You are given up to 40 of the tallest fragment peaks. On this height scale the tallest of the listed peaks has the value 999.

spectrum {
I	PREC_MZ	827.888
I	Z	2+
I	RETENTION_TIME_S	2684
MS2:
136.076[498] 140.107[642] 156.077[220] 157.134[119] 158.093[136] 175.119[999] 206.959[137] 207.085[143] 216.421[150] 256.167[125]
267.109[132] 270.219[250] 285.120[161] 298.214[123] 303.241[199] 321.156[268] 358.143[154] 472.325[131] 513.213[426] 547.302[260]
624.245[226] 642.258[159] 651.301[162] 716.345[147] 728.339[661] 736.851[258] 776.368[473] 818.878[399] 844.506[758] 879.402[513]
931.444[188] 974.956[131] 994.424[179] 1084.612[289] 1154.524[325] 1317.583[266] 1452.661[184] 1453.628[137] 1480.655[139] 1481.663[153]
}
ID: [Gln->pyro-Glu]-QAPGPARDYSQYYR 99%
Modifications: cyclisation to pyroglutamate on the N-terminus; Chemical formula: C74H103N21O23; Theoretical neutral mass: 1653.7536 Da; Share of listed intensity explained: 52%; Cleavages seen: 7 of 13; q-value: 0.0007; Observed mass: 1653.761 Da
Assignments: 175.119 [y1], 716.345 [y5], 879.402 [y6], 994.424 [y7], 736.851 [y12²⁺], 776.368 [b8], 1154.524 [b11], 1317.583 [b12], 1480.655 [b13], 158.093 [y1-NH3], 321.156 [y2-NH3], 651.301 [y10-NH3²⁺], 728.339 [y12-NH3²⁺], 1452.661 [a13], 818.878 [prec-H2O²⁺], 136.076 [Imm-Y], 1481.663 [b13 13C]

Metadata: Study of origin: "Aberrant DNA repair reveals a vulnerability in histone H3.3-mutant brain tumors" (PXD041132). The sample comes from Homo sapiens. Total extracts run on SDS-PAGE; histone and SNAP-H3.3 bands excised, propionylated, trypsin digested, C8 StageTip cleaned; C18 nanoLC 50-min gradient, Q Exactive HF DDA top10. Recorded for this sample: strain: U2OS; material: cells (histone gel bands from total extract). The digestion used trypsin. Data were collected with HCD fragmentation on Q Exactive HF.